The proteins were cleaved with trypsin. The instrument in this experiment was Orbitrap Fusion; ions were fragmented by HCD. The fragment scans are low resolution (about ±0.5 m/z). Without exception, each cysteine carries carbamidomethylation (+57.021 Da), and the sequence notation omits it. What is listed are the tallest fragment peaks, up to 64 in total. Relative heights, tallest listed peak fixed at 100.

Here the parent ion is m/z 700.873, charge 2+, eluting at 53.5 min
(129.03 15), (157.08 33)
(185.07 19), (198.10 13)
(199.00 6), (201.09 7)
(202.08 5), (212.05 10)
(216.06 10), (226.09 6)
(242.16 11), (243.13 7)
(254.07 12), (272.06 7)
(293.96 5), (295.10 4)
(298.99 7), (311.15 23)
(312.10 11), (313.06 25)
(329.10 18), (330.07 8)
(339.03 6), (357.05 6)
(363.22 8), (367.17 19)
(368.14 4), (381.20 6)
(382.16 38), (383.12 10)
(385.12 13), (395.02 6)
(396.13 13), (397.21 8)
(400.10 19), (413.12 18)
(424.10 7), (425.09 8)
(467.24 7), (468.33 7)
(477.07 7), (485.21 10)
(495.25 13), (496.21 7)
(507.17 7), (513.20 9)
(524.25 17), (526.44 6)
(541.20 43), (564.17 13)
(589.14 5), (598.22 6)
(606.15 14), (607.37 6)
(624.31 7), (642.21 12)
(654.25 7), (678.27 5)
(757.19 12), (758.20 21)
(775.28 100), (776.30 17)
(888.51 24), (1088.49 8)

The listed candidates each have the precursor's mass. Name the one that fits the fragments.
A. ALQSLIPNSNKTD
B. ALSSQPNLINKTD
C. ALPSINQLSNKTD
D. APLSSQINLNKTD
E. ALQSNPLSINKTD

Option A.

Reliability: near certain
Ion assignments: {"775.28": "y7", "382.16": "b4-18", "157.08": "a2", "313.06": "b3", "888.51": "y8", "758.20": "y7-17", "400.10": "b4", "185.07": "b2", "776.30": "y7 isotope", "564.17": "y5", "495.25": "b5-18", "757.19": "y7-18", "485.21": "a5", "513.20": "b5", "1088.49": "y10", "363.22": "y3", "477.07": "y4", "598.22": "a6", "678.27": "y6"}